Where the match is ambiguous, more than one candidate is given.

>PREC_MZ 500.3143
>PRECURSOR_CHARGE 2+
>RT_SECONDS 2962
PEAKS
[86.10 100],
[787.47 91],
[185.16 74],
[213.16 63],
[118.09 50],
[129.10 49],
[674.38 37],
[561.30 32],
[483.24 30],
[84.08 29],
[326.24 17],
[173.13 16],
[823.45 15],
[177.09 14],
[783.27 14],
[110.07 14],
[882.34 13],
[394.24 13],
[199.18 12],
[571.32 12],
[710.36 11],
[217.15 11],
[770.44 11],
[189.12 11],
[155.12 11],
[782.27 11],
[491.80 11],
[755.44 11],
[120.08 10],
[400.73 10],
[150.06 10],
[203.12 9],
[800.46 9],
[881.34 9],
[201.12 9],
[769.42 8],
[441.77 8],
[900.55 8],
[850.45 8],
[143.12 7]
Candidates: {"VLLIKNNSV": "almost certain"}
PTMs: none
Theoretical neutral mass: 998.6124 Da
Precursor mass error: +1.6 ppm
Intensity explained: 61%
Backbone bonds with an ion: 5 of 8
Taxon: Homo sapiens
Measured neutral mass: 998.614 Da
Stretches of unproven order: K5-S8
Assigned peaks: 84.08 imm K-NH3 | 86.10 imm L/I | 118.09 y1 | 185.16 a2 | 213.16 b2 | 326.24 b3 | 394.24 y7(2+) | 441.77 b8(2+) | 491.80 precursor-NH3(2+) | 561.30 y5 | 674.38 y6 | 770.44 y7-NH3 | 787.47 y7 | 900.55 y8

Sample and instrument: This sample is of Homo sapiens origin. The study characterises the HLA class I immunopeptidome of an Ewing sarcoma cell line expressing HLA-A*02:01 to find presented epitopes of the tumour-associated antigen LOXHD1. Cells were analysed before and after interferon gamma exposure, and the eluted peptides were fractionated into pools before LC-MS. No digest: the peptides were measured without adding a protease. MS/MS on Orbitrap Fusion, fragmentation by HCD.